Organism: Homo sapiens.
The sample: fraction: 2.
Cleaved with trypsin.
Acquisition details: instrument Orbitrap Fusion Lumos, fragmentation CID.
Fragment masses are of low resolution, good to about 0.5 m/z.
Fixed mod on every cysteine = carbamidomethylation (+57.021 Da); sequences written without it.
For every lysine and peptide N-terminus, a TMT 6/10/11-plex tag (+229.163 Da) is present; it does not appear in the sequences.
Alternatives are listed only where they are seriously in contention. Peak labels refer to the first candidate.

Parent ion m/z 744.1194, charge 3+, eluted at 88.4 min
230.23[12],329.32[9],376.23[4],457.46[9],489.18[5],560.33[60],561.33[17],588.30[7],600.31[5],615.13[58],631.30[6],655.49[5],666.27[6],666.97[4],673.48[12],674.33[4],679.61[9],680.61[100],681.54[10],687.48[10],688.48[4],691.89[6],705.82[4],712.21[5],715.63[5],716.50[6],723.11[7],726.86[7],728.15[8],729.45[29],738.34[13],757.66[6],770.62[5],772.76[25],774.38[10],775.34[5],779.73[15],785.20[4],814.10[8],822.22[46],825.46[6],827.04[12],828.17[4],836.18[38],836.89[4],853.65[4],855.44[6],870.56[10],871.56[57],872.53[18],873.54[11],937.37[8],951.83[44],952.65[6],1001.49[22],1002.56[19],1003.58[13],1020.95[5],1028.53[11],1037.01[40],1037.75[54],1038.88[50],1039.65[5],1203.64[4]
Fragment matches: b8^2+ at 680.61; y3 or a3 at 560.33; y7^2+ at 615.13; y6 at 871.56; y11^2+ at 822.22; y13^2+ at 951.83; b11^2+ at 836.18; y10^2+ at 772.76; y6 iso1 at 872.53; b10^2+ at 779.73; precursor-18^3+ at 738.34; y4 at 673.48; b11-18^2+ at 827.04; b4 at 687.48; b5 or y5 at 774.38; b1 at 329.32; y8^2+ at 679.61; b3 at 588.30; b6-18 at 855.44; b10-18^2+ at 770.62; b2 at 489.18; y4-18 at 655.49; y4 iso1 at 674.33; b4 iso1 at 688.48; y6-18 at 853.65; y1 at 376.23
Peptide: VCVVSVEKPTLPSK
Probability: 0.99
Formula: C92[13C]12H179N20[15N]3O27S; Monoisotopic mass: 2229.3375 Da; Mass error: -0.5 ppm; Bond coverage: 10 of 13; Protein match: DNA-directed RNA polymerase, mitochondrial (POLRMT, O00411); Protein positions: 412-425; Species: Homo sapiens; Precursor neutral mass: 2229.336 Da